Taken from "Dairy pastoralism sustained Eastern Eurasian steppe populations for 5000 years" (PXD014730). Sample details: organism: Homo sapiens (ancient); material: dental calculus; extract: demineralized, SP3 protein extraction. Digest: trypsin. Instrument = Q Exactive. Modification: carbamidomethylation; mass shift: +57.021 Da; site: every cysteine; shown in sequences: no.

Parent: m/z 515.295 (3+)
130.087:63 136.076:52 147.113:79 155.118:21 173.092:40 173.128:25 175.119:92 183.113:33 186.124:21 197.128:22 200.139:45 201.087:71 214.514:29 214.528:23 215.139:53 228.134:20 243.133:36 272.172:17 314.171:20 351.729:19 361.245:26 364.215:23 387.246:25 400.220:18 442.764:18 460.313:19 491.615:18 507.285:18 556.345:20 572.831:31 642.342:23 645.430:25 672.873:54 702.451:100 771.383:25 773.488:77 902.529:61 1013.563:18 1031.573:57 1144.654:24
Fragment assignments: no ion series assigned
Match: no peptide assigned
Measured neutral mass: 1542.863 Da